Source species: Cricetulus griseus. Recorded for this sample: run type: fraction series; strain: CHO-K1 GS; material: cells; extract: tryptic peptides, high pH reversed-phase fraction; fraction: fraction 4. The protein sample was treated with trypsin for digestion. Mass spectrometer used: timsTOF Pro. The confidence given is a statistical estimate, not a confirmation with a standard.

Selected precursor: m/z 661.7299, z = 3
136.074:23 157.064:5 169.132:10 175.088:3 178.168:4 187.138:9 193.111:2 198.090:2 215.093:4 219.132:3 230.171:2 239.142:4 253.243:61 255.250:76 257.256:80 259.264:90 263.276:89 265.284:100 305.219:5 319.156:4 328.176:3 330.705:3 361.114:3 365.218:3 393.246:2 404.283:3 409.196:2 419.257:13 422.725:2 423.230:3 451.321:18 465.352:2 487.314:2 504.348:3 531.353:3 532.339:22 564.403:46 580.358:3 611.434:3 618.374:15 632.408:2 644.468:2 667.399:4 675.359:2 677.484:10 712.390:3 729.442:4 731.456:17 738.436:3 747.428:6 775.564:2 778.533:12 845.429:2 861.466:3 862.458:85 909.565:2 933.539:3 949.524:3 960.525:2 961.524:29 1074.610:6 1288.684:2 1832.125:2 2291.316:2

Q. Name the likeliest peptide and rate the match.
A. (+304.21)-NLQSDVLMTIIK(+304.21)
Posterior probability: 0.99

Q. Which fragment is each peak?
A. {"b1": 419.257, "y1": 451.321, "a2": 504.348, "b2": 532.339, "y2": 564.403, "a3": 632.408, "y3": 677.484, "b4": 747.428, "y4": 778.533, "b5-NH3": 845.429, "b5": 862.458, "y5": 909.565, "b6": 961.524, "b7": 1074.610, "b9-H2O": 1288.684}

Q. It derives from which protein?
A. ATP-dependent DNA/RNA helicase DHX36 (Dhx36, A0A8C2M474), residues 336 to 347 (other genes whose proteins hold it: 1).

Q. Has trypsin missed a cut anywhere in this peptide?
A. None were missed.

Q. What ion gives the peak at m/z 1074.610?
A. The identity of the m/z 1074.610 peak is b7: the first 7 residues (NLQSDVL), charge 1+.